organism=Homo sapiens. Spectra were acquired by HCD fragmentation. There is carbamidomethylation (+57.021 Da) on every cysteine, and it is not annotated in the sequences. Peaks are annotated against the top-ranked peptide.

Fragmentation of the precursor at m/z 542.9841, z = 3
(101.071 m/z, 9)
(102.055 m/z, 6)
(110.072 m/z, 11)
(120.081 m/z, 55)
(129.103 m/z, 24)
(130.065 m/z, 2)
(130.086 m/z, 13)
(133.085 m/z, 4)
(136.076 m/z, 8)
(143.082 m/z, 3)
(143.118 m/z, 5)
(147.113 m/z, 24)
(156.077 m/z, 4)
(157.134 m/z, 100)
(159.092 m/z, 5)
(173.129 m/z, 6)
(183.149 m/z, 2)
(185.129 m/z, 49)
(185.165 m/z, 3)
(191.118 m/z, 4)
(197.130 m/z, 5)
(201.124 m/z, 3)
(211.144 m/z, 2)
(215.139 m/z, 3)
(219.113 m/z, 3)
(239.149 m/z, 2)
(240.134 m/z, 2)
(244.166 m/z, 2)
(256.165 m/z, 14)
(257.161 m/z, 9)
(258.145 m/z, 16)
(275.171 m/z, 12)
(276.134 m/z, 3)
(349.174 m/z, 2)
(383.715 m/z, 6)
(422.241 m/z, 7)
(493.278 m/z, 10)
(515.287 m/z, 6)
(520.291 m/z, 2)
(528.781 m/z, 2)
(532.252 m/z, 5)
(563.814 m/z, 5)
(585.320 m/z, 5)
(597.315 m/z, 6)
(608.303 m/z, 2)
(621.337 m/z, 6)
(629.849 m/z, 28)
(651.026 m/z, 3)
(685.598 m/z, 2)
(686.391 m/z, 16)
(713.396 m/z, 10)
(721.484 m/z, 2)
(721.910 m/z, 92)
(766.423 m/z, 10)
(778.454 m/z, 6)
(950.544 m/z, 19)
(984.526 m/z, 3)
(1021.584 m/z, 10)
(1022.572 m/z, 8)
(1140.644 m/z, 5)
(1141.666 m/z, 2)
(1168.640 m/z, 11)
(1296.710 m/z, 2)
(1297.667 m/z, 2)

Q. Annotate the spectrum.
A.
147.113	y1
275.171	y2
422.241	y3
493.278	y4
608.303	y5
629.849	y11 2+
686.391	y12 2+
721.910	y13 2+
778.454	y14 2+
185.129	b2
256.165	b3
129.103	y1-H2O
130.086	y1-NH3
257.161	y2-H2O
258.145	y2-NH3
621.337	y11-NH3 2+
713.396	y13-NH3 2+
157.134	a2
183.149	LP-CO internal
191.118	AF-CO internal
211.144	LP internal
219.113	AF internal
276.134	FQ internal
101.071	Q immonium
120.081	F immonium

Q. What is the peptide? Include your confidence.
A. {"ALALPRGLLNDAFQK": 0.99}

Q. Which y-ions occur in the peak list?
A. y1, y2, y3, y4, y5, y11, y12, y13 and y14.

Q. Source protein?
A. Bifunctional epoxide hydrolase 2 (EPHX2, P34913), residues 29 to 43.

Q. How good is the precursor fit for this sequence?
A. By calculation the m/z is 542.9824, which means an error of +3.2 ppm.